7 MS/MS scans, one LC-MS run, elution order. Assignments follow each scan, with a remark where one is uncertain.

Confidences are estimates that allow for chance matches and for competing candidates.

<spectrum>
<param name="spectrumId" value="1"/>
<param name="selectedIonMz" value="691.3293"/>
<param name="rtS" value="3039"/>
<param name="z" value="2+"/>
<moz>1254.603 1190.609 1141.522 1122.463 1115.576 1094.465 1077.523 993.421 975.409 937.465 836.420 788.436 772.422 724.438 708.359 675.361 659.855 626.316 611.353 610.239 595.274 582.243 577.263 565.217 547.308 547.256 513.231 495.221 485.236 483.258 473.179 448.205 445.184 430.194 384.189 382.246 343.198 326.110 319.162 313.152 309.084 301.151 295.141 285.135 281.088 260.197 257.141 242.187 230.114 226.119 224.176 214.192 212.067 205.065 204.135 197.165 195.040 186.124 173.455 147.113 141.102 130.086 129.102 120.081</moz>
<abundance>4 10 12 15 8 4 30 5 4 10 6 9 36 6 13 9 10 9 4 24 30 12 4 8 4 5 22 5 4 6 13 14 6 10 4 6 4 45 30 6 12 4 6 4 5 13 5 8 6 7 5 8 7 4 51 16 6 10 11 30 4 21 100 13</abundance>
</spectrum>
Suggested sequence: N[Ammonia-loss]NNFHPGASAEIK (very weak, 35%); or NN[Ammonia-loss]NFHPGASAEIK (very weak, 35%)
Peak assignments (first sequence):
120.081 → imm. F
129.102 → y1-H2O
130.086 → y1-NH3
147.113 → y1
195.040 → b2-NH3
212.067 → b2
226.119 → internal PGA
230.114 → internal ASA
242.187 → y2-H2O
260.197 → y2
309.084 → b3-NH3
313.152 → internal PGAS
326.110 → b3
384.189 → internal PGASA
445.184 → a4
473.179 → b4
513.231 → internal PGASAE
547.308 → y5
582.243 → a5
610.239 → b5
772.422 → y8
975.409 → b10-H2O
993.421 → b10
1094.465 → a11
1122.463 → b11

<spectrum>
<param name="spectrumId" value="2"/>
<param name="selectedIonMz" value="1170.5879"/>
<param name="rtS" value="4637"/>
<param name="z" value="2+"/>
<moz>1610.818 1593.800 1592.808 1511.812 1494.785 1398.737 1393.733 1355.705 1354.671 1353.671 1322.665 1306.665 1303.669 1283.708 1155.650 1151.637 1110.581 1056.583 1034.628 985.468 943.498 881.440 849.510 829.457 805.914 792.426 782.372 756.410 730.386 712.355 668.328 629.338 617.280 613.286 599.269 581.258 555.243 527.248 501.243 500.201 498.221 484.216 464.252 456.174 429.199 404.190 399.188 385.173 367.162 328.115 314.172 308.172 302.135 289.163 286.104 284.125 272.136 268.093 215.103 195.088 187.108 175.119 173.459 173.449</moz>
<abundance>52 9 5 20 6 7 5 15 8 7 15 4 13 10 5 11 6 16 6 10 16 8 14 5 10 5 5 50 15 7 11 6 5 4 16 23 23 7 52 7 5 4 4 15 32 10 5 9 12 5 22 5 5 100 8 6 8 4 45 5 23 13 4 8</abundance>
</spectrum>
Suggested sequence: DVVDSTIPDDQVINVTKPN[Deamidated]NR (very strong, 98%)
Peak assignments:
175.119 → y1
187.108 → a2
215.103 → b2
272.136 → y2-NH3
284.125 → internal VDS-H2O
289.163 → y2
302.135 → internal VDS
314.172 → b3
328.115 → internal PDD
404.190 → y3
429.199 → b4
456.174 → internal PDDQ
484.216 → y4-NH3
498.221 → b5-H2O
501.243 → y4
555.243 → internal PDDQV
599.269 → b6-H2O
617.280 → b6
629.338 → y5
668.328 → internal PDDQVI
712.355 → b7-H2O
730.386 → y6
805.914 → y14++
829.457 → y7
943.498 → y8
1056.583 → y9
1155.650 → y10
1283.708 → y11
1398.737 → y12
1593.800 → y14-NH3

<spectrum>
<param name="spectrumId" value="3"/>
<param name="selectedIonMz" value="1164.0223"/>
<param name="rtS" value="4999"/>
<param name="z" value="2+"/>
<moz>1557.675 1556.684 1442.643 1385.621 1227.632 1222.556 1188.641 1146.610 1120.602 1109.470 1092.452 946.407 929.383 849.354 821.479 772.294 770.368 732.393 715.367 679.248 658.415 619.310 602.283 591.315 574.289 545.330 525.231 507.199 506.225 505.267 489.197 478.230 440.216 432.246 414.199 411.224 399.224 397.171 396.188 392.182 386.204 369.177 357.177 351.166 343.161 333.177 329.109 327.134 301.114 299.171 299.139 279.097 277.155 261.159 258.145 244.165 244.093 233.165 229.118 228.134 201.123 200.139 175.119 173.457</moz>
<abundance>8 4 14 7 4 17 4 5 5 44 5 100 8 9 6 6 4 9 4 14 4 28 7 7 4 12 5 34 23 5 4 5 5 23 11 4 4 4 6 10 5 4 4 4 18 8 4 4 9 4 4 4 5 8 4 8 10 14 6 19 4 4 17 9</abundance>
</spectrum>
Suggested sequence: IDQGLNEN[Deamidated]GYIYPGLGDC[Carbamidomethyl]GDR (moderate, 65%); or IDQGLNENGYIYPGLGDC[Carbamidomethyl]GDR selected as M+1 (very weak, 35%)
Peak assignments (first sequence):
175.119 → y1
200.139 → internal LN-CO
201.123 → a2
228.134 → internal LN
229.118 → b2
244.093 → internal DQ
277.155 → internal YI
299.171 → internal QGL
301.114 → internal DQG
343.161 → internal GLGD
357.177 → b3
386.204 → a4
396.188 → b4-H2O
397.171 → b4-NH3
414.199 → b4
440.216 → internal YIY
507.199 → y4
679.248 → y6
770.368 → b7
849.354 → y8
929.383 → y9-NH3
946.407 → y9
1092.452 → y10-NH3
1109.470 → y10
1222.556 → y11
1385.621 → y12
1442.643 → y13
1557.675 → y14

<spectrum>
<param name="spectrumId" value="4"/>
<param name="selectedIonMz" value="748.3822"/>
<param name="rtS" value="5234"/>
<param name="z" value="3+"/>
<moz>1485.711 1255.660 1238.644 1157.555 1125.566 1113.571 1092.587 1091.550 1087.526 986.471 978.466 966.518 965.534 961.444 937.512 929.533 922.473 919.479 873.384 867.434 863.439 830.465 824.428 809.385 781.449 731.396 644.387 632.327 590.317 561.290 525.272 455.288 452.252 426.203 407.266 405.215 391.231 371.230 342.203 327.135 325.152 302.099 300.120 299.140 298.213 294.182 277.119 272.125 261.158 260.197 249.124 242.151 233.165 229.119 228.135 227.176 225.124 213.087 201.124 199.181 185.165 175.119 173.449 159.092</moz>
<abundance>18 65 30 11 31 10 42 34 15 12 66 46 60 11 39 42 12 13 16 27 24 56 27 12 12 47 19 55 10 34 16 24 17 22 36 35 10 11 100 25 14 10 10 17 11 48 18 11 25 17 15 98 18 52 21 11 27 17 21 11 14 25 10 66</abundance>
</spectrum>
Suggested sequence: ISGLSHGTNVWLN[Deamidated]NAQEFVR (strong, 85%)
Peak assignments:
159.092 → imm. W
175.119 → y1
201.124 → b2
371.230 → b4
863.439 → y7
867.434 → b9
961.444 → y8-NH3
978.466 → y8
1091.550 → y9

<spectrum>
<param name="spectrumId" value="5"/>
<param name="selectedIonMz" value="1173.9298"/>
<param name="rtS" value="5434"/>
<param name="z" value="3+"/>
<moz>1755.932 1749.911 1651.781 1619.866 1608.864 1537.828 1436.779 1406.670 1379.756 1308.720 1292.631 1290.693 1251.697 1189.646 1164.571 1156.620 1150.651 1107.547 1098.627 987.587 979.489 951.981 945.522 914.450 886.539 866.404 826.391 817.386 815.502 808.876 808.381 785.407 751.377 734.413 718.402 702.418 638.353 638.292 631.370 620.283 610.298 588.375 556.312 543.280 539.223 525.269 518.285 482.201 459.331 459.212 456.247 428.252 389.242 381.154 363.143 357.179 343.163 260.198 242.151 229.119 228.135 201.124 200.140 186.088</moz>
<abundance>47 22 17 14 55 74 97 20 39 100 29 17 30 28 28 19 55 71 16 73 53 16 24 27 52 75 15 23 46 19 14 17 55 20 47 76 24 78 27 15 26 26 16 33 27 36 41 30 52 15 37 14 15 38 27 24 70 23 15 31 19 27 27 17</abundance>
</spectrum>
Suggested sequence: NEHTGVIDLQGQNSTGIFATGAGTYTAINEGK[Methyl]IK (strong, 85%)
Peak assignments:
186.088 → internal QG
200.140 → internal GK[Methyl]
201.124 → internal ID-CO
228.135 → internal IN
229.119 → internal ID
242.151 → internal LQ
260.198 → y2
357.179 → internal DLQ
363.143 → b3-H2O
381.154 → b3
459.331 → y4
482.201 → b4
539.223 → b5
588.375 → y5
610.298 → a6
620.283 → b6-H2O
638.292 → b6
702.418 → y6
751.377 → b7
815.502 → y7
817.386 → b16-H2O++
826.391 → b16++
866.404 → b8
886.539 → y8
979.489 → b9
987.587 → y9
1107.547 → b10
1150.651 → y10
1164.571 → b11
1251.697 → y11
1292.631 → b12
1308.720 → y12
1379.756 → y13
1406.670 → b13
1436.779 → y14
1537.828 → y15
1608.864 → y16
1651.781 → b16
1755.932 → y17

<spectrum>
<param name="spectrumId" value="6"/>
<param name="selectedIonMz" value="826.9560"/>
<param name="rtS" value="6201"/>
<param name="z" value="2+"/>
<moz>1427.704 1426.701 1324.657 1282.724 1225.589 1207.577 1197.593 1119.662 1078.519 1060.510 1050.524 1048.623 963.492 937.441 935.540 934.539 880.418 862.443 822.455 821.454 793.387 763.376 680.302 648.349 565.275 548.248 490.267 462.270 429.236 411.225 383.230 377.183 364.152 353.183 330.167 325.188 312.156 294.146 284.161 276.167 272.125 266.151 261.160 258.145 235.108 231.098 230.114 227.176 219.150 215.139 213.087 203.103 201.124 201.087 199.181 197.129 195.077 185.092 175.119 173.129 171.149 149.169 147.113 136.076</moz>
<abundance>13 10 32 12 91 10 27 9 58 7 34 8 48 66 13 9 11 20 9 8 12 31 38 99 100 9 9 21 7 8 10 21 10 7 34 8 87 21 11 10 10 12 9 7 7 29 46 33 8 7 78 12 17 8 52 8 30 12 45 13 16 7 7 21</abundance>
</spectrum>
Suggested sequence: EAAVYAIITYPVVSR selected as M+1 (very weak, 30%)
Peak assignments:
136.076 → imm. Y
175.119 → y1
201.087 → b2
272.125 → b3
353.183 → b4-H2O
821.454 → y7
822.455 → y7 iso1
934.539 → y8
935.540 → y8 iso1

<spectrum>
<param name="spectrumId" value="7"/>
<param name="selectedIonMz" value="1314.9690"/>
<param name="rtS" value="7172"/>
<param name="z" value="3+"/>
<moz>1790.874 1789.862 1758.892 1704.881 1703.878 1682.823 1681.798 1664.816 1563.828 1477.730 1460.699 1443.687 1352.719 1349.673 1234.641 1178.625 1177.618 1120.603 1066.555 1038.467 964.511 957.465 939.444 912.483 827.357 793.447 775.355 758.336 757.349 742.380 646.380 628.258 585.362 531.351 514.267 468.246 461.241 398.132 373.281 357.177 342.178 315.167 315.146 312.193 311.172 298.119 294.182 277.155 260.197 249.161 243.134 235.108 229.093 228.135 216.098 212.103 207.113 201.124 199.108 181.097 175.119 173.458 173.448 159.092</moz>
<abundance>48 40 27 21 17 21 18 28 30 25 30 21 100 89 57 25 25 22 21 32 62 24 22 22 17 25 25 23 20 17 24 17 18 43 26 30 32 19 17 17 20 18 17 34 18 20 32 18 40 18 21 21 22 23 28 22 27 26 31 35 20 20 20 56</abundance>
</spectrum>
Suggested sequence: SINTSGNTSIGDSELGSPTIIYAWQN[Deamidated]GGGVGNFDSALLK selected as M+1 (strong, 90%)
Peak assignments:
159.092 → imm. W
201.124 → b2
260.197 → y2
294.182 → internal PTI-H2O
312.193 → internal PTI
315.167 → b3
373.281 → y3
531.351 → y5
646.380 → y6
757.349 → b8-H2O
758.336 → b8-NH3
775.355 → b8
793.447 → y7
957.465 → b10-H2O
964.511 → y9
1120.603 → y11
1177.618 → y12
1178.625 → y12 iso1
1234.641 → y13
1349.673 → y14
1460.699 → y15-NH3
1477.730 → y15
1682.823 → y33-H2O++

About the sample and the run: The sample comes from Fusobacterium nucleatum subsp. nucleatum ATCC 23726. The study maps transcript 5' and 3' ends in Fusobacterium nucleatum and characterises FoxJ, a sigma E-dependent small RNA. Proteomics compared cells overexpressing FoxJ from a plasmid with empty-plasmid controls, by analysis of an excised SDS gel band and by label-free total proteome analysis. Conditions of this sample: strain: ATCC 23726; material: cells; genome: NZ_CP028109.1. enzyme=trypsin. Which instrument and fragmentation? Orbitrap Fusion and HCD.